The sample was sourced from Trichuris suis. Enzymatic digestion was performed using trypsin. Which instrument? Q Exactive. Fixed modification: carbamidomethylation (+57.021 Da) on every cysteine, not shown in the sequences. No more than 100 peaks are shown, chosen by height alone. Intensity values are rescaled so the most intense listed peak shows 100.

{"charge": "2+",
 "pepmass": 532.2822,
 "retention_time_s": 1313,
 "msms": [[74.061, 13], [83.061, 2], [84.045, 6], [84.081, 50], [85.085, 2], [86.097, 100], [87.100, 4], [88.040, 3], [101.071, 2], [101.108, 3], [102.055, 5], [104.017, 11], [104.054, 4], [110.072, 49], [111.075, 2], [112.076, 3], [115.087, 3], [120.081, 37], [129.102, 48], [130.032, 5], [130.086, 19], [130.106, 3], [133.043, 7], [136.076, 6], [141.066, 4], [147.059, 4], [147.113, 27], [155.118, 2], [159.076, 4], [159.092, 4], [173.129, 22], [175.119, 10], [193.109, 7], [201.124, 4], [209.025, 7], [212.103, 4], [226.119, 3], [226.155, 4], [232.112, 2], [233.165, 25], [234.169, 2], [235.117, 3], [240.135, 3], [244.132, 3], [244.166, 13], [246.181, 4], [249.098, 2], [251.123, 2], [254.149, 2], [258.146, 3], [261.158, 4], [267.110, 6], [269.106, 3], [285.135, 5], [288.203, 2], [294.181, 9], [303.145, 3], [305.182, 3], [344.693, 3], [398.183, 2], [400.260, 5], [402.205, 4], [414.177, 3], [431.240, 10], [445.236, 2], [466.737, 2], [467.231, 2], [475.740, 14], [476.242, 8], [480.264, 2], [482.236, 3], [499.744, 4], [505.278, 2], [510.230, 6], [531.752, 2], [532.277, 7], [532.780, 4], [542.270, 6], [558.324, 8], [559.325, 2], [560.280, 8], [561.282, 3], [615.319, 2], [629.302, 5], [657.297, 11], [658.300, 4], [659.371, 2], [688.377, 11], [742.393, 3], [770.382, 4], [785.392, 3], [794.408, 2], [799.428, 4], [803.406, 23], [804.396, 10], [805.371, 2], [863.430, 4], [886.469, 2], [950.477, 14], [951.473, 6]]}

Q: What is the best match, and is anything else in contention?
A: IFDKEHFK (confident, 99%)

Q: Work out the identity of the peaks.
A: 84.05: imm(E-H2O), 84.08: imm(K-NH3), 85.09: imm(K-NH3) isotope, 86.10: imm(L/I), 87.10: imm(L/I) isotope, 88.04: imm(D), 101.11: imm(K), 102.06: imm(E), 110.07: imm(H), 111.08: imm(H) isotope, 120.08: imm(F), 129.10: y1-H2O, 130.09: y1-NH3, 130.11: y1-H2O isotope, 147.11: y1, 233.17: a2, 234.17: a2 isotope, 240.14: int KE-H2O, 244.13: b4-NH3 2+, 249.10: int EH-H2O, 258.15: int KE, 261.16: b2, 267.11: int EH, 285.14: int HF, 294.18: y2, 344.69: y5 2+, 402.21: y6 2+, 414.18: int EHF, 431.24: y3, 466.74: y7-H2O 2+, 467.23: y7-NH3 2+, 475.74: y7 2+, 476.24: y7 2+ isotope, 510.23: int DKEH, 542.27: y4-H2O, 560.28: y4, 561.28: y4 isotope, 615.32: b5-H2O, 688.38: y5, 742.39: a6, 770.38: b6, 785.39: y6-H2O, 803.41: y6, 950.48: y7, 951.47: y7 isotope